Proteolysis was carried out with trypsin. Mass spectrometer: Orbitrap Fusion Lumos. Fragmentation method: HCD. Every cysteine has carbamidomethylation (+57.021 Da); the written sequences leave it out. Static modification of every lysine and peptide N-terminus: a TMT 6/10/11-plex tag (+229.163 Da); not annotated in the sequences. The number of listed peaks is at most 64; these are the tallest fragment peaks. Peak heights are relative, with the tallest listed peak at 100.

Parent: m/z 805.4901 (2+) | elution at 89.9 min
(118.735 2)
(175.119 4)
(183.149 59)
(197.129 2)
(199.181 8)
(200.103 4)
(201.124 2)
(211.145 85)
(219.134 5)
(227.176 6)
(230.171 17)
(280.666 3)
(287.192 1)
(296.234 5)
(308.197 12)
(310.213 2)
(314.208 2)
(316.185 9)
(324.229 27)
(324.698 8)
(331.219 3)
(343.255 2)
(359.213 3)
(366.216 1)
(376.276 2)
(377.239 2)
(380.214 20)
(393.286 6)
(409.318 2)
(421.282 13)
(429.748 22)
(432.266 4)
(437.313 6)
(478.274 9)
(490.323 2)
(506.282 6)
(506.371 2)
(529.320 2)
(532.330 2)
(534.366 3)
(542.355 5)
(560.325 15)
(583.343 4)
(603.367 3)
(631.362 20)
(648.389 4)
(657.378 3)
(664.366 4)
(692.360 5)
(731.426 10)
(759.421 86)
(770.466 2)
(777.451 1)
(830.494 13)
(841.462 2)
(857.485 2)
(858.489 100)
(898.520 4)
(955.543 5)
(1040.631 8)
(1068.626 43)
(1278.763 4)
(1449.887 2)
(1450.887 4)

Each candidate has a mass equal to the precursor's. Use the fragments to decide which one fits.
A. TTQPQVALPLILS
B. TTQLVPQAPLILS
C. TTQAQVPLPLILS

Choose C, TTQAQVPLPLILS.

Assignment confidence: secure, 99%
Peak identities: 858.489 = b6; 759.421 = b5; 211.145 = PL internal; 183.149 = PL-CO internal; 1068.626 = b8; 324.229 = LPL internal; 631.362 = b4; 230.171 = tag ion; 560.325 = b3; 830.494 = a6; 421.282 = PLPL internal; 308.197 = PLP internal; 731.426 = a5; 1040.631 = a8; 199.181 = LI-CO internal; 227.176 = LI internal; 437.313 = LPLI internal; 219.134 = y2; 542.355 = y5; 955.543 = b7; 432.266 = b2; 1278.763 = b10; 200.103 = QA internal; 331.219 = b1; 534.366 = PLPLI internal; 603.367 = a4; 841.462 = b6-NH3; 201.124 = y2-H2O; 197.129 = VP internal; 310.213 = VPL internal; 314.208 = y3-H2O; 532.330 = a3